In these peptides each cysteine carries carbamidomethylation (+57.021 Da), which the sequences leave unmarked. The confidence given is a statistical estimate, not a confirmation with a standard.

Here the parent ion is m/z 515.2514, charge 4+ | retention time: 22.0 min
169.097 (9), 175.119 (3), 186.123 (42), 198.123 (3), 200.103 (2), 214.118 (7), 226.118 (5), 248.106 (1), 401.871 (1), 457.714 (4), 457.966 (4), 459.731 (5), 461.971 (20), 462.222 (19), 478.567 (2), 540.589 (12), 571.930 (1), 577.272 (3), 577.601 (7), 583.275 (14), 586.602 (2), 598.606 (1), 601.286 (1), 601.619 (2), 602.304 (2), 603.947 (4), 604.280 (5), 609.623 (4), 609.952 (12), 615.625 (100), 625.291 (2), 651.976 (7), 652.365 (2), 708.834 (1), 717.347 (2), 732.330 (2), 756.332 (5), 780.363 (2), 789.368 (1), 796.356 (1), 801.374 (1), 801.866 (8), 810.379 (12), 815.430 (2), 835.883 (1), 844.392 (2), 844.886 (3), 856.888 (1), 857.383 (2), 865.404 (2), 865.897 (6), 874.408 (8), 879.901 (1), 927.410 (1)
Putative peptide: NVPQGETEREYFNRYR
Assignment confidence: 90%
Other contenders: none
Calculated monoisotopic mass: 2056.9715 Da
Intensity explained: 74%
Protein match: E3 ubiquitin-protein ligase RBBP6 (RBBP6, Q7Z6E9)
Organism: Homo sapiens
Peaks accounted for: y1 (175.12); y6²⁺ (459.73); y8²⁺ (602.30); y8³⁺ (401.87); y10²⁺ (717.35); y10³⁺ (478.57); y12²⁺ (810.38); y12³⁺ (540.59); y13²⁺ (874.41); y13³⁺ (583.28); y14³⁺ (615.63); y14⁴⁺ (461.97); b2 (214.12); b6 (625.29); y10-NH3²⁺ (708.83); y12-H2O²⁺ (801.37); y12-NH3²⁺ (801.87); y13-H2O²⁺ (865.40); y13-NH3²⁺ (865.90); a2 (186.12); int(PQ-CO) (198.12); int(PQ) (226.12); y14⁴⁺ iso1 (462.22)

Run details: Organism of origin: Homo sapiens. Sample details: strain: HEK293T; material: cells. The digestion used trypsin. The fragments were produced by HCD.